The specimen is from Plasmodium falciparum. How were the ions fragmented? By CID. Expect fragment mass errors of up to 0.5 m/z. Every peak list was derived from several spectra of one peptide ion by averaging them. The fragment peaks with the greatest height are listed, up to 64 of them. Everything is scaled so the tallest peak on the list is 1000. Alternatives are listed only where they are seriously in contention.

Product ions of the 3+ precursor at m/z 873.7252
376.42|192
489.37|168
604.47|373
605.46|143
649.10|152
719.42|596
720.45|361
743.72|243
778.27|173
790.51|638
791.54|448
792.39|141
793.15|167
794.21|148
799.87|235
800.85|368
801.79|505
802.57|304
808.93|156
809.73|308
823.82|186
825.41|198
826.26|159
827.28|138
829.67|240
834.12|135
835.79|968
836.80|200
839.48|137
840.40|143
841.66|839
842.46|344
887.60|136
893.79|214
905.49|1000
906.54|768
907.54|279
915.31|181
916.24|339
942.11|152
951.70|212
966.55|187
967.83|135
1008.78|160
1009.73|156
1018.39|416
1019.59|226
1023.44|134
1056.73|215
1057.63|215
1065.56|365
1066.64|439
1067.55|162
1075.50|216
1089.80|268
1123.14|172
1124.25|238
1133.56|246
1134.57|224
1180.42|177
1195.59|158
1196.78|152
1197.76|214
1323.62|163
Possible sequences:
1. VKVWTS[Phospho]GQVEEYDLDADDINSR: 60%
2. VKVWT[Phospho]SGQVEEYDLDADDINSR: 35%
Too few site-determining ions to place the modification firmly.
What each peak is, taking the likeliest candidate:
* 376.42 = y(3)+
* 489.37 = y(4)+
* 604.47 = y(5)+
* 605.46 = y(5)+ M+1
* 649.10 = y(11)++
* 719.42 = y(6)+
* 720.45 = y(6)+ M+1
* 790.51 = y(7)+
* 801.79 = b(13)++
* 808.93 = b(14)-H3PO4++
* 905.49 = y(8)+
* 942.11 = b(16)-H2O++
* 966.55 = b(8)+
* 1008.78 = b(17)++
* 1018.39 = y(9)+
* 1065.56 = b(9)+
* 1133.56 = y(10)+
* 1323.62 = b(11)+